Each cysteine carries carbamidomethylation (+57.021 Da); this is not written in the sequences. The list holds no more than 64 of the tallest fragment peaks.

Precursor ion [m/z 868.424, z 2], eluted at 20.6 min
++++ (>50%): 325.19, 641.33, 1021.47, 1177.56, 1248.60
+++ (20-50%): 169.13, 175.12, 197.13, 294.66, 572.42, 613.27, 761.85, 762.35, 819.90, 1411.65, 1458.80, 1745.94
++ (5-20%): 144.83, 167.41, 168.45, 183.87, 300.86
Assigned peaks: 175.12 (y1 +R), 641.33 (y5), 1021.47 (y8 +NHE), 1177.56 (y10 +GV), 1248.60 (y11 +A), 1411.65 (y12 +Y), 819.90 (y14++ +VQ), 197.13 (b2 +PV), 325.19 (b3 +Q), 761.85 (y13-NH3++), 169.13 (a2), 762.35 (y13-NH3++ 13C)
Peptide call: PVQYAGVNHEHETVR
Probability correct: 99%
Alternatives: n/a
PTMs: none; Molecular formula: C75H114N24O24; Monoisotopic mass: 1734.8438 Da; Bonds covered: 8 of 14; Protein: Aminomethyltransferase (gcvT, A5FBH2); Location: 33-47; Peptide ends: one end was not made by the enzyme

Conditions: Organism of origin: Flavobacterium johnsoniae UW101. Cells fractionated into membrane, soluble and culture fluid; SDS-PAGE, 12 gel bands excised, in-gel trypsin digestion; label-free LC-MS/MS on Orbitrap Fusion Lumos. Experimental condition: strain: UW101; material: soluble fraction; extract: SDS-PAGE gel bands, trypsin digest. The peptides come from proteins digested with trypsin. Mass spectrometer used: Orbitrap Fusion Lumos.